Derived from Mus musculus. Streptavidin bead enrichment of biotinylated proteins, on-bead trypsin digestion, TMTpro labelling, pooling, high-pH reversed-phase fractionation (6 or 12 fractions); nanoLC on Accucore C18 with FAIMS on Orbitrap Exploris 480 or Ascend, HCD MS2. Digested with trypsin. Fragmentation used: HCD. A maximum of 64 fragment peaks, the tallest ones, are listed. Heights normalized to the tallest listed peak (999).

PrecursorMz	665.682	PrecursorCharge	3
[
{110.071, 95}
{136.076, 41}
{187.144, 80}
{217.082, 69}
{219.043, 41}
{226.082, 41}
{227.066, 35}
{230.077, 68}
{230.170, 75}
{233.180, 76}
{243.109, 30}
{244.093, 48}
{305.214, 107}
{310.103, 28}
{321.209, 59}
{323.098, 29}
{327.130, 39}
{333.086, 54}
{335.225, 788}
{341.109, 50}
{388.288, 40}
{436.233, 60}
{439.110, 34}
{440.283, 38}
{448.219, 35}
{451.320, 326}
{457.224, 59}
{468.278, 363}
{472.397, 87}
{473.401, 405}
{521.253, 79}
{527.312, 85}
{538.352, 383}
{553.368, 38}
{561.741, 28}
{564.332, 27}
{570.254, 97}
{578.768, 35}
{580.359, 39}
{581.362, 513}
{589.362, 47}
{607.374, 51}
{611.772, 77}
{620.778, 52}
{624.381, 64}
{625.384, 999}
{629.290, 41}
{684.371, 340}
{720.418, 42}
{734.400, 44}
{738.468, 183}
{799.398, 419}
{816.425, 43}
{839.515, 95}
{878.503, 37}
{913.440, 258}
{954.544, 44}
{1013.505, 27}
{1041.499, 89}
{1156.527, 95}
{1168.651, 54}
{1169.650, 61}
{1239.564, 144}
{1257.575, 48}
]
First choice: [+304.2071]-YICDNQDTISSK[+304.2071]
Conf.: 0.99
Other possibilities: none
PTMs: a TMTpro tag on the N-terminus and a TMTpro tag on K12
Elemental formula: C73[13C]14H141N17[15N]4O29S
Theoretical neutral mass: 1994.0276 Da
Bonds covered: 11 of 11
Source protein: Albumin (ALB, P02769)
Position in protein: 286-297
Observed mass: 1994.024 Da
Fragment matches: 136.076 is immonium Y, 217.082 is internal-DT, 219.043 is internal-CD, 230.077 is internal-DN, 243.109 is internal-NQ, 244.093 is internal-QD, 305.214 is intact tag, 333.086 is internal-CDN, 440.283 is a1, 451.320 is y1, 468.278 is b1, 538.352 is y2, 553.368 is a2, 581.362 is b2, 607.374 is y3-H2O, 625.384 is y3, 684.371 is b3, 738.468 is y4, 799.398 is b4, 839.515 is y5, 913.440 is b5, 954.544 is y6, 1013.505 is a6, 1041.499 is b6, 1156.527 is b7, 1239.564 is b8-H2O, 1257.575 is b8